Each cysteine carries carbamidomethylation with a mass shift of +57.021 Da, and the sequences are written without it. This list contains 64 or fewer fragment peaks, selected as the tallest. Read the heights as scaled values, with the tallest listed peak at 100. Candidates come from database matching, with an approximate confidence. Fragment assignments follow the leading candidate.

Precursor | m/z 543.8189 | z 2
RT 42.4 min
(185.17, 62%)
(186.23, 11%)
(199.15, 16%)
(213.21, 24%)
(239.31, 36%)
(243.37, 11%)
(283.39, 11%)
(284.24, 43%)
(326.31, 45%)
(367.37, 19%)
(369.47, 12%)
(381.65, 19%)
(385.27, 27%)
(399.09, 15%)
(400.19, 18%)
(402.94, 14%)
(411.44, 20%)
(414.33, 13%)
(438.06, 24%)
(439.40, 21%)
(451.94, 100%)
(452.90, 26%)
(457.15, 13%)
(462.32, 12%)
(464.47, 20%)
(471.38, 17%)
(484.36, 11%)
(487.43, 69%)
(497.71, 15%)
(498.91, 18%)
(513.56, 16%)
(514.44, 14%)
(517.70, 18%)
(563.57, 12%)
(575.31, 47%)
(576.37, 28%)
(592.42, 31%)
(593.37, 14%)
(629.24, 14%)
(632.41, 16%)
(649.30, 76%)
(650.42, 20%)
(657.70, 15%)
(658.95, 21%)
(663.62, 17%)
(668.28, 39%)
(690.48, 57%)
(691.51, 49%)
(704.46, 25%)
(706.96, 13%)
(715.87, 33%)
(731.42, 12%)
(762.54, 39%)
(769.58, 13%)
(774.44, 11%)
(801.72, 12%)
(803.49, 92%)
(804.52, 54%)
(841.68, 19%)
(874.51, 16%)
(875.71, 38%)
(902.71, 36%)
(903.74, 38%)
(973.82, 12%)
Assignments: 451.94 [y7++], 803.49 [y6], 487.43 [y8++], 185.17 [b2], 690.48 [y5], 804.52 [y6 M+1], 575.31 [y4], 284.24 [b3], 902.71 [y7], 484.36 [a5]
Leading candidate: LAVLDWNKK (confidence 99%)
Formula: C51H83N13O13
Calculated monoisotopic mass: 1085.6233 Da
Intensity explained: 33%
Cleavages seen: 5 of 8
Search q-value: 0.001

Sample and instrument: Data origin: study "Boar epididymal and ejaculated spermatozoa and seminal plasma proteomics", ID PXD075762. Taxon: Sus scrofa domesticus. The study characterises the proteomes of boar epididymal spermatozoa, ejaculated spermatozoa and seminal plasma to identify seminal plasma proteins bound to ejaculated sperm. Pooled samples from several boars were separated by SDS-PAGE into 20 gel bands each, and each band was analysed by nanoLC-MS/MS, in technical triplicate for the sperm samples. Sample details: strain: Pietrain; material: epididymal spermatozoa; health: mature fertile; fraction: gel band 17; extract: SDS extraction, SDS-PAGE in-gel tryptic digest. Protein cleavage by trypsin. Precursors were fragmented using CID; instrument: LTQ Orbitrap Velos. Expect fragment mass errors of up to 0.5 m/z.